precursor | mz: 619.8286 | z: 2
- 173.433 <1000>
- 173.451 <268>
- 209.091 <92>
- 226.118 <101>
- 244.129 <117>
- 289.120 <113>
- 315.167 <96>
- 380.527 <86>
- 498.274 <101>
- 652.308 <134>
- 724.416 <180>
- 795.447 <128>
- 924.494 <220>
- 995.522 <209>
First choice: DKAEAHIQAGAK
Assignment confidence: 0.90
Alternative assignments: nothing close
Elemental formula: C52H87N17O18 | Theoretical neutral mass: 1237.6415 Da | Precursor error: +0.9 ppm | Bond coverage: 5 of 11 | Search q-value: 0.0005 | Protein's organism: Clostridioides difficile | Neutral mass: 1237.643 Da | Stretches of unproven order: D1-K2, I7-K12
Annotated peaks: [(226.118, "b2-H2O"), (244.129, "b2"), (315.167, "b3"), (498.274, "y10^2"), (652.308, "b6"), (724.416, "y7"), (795.447, "y8"), (924.494, "y9"), (995.522, "y10")]

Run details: Species: Clostridioides difficile 630. Bait RNAs coupled to adaptor-biotin streptavidin Dynabeads M-270; lysate applied, washed, eluted with LDS sample buffer; LC-MS/MS on Orbitrap Fusion. The sample: strain: 630; material: cell lysate; extract: RNA-bait pull-down eluate (streptavidin beads). Proteolytic enzyme: trypsin. Acquired on Orbitrap Fusion with HCD.